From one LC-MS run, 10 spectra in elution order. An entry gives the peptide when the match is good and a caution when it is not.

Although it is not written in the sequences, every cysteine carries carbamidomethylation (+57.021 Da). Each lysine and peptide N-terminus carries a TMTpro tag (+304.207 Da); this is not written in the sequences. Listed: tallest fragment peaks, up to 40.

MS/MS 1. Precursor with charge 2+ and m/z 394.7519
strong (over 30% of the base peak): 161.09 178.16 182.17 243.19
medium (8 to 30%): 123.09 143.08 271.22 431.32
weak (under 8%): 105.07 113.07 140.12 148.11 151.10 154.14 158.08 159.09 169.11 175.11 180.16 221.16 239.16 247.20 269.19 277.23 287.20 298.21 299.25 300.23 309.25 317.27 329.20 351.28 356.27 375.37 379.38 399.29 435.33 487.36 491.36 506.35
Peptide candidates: unknown
Observed mass: 787.489 Da

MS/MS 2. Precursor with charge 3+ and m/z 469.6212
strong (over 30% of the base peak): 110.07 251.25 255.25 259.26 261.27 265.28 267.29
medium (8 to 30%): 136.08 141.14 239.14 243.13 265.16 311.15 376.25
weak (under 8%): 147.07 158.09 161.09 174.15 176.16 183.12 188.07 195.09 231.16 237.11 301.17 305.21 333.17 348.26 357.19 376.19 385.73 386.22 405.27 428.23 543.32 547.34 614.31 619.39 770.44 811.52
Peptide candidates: unassigned
Observed mass: 1405.842 Da

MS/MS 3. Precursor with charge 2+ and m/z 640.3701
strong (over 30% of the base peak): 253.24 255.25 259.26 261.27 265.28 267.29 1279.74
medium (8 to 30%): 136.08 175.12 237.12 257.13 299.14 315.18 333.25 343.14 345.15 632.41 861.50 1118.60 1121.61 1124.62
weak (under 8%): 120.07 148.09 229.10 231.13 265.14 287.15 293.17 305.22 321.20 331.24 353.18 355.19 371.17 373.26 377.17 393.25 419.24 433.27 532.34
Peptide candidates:
1. QIVSEMLR - 0.30
Observed mass: 1278.726 Da
Peak identities: 175.12 [y1]; 419.24 [y3]; 433.27 [b1]; 861.50 [b5]; 1279.74 [prec]

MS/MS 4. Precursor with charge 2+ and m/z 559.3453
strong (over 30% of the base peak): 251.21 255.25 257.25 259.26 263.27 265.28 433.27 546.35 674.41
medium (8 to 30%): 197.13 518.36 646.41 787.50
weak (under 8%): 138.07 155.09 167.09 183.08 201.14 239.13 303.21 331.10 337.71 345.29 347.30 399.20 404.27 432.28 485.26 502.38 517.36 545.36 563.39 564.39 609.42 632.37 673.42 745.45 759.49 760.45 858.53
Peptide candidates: no confident match
Observed mass: 1116.676 Da

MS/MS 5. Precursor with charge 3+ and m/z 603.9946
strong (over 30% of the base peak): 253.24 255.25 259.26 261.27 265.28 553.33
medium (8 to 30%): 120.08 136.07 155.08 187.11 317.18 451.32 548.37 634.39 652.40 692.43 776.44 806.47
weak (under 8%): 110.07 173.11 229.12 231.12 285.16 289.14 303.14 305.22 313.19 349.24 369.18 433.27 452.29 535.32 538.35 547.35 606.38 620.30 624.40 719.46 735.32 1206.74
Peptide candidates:
1. TVTLGIWDTAGSER - 0.55
2. FTDSAIAM(ox)NSK as its M+1 isotope - 0.15
More than one sequence is compatible with the scan.
Observed mass: 1808.962 Da
Peak identities for the leading candidate: 620.30 [y6]; 735.32 [y7]; 606.38 [b3]; 719.46 [b4]

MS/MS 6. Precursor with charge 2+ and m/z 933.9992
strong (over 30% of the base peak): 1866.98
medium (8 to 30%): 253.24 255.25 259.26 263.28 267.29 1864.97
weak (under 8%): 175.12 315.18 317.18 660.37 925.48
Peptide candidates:
1. SLNSSIWDGSEVLR - 0.60
Observed mass: 1865.984 Da
Peak identities: 175.12 [y1]; 660.37 [y6]; 925.48 [prec-NH3 2+]; 1866.98 [prec]

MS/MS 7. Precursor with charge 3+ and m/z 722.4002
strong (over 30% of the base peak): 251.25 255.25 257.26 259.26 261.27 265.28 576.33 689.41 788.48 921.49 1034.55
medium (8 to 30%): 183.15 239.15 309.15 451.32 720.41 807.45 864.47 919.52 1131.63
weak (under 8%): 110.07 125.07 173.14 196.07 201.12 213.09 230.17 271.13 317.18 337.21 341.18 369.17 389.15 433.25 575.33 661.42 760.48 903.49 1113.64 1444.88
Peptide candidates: unidentified
Observed mass: 2164.179 Da

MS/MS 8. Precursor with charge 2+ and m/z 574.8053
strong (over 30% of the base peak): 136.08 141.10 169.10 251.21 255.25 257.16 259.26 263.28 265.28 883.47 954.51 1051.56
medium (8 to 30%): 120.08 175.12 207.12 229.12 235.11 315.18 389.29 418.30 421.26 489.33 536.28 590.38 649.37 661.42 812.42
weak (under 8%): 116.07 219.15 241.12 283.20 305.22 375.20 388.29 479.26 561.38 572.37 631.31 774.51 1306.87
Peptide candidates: unidentified
Observed mass: 1147.596 Da

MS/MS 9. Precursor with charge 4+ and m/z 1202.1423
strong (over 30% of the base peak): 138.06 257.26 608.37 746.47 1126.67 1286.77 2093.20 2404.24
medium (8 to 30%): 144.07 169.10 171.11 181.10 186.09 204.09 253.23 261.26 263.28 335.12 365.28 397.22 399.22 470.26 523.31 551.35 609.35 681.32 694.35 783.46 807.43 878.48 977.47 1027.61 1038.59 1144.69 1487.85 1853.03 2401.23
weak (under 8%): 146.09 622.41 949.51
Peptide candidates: not identified
Observed mass: 4804.540 Da

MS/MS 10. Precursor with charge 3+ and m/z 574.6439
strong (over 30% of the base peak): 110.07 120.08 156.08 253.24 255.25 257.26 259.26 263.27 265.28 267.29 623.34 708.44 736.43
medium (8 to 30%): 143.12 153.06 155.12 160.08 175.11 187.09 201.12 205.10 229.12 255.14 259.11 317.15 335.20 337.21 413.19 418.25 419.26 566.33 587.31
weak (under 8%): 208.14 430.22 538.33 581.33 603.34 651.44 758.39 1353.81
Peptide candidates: unknown
Observed mass: 1720.910 Da

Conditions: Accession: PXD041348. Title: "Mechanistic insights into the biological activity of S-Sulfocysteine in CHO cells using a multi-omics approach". The biological material was derived from Cricetulus griseus. Sample details: run type: fraction series; strain: CHO-K1 GS; material: cells; extract: tryptic peptides, high pH reversed-phase fraction; fraction: fraction 3. Proteolysis: trypsin. Note that the instrument was timsTOF Pro.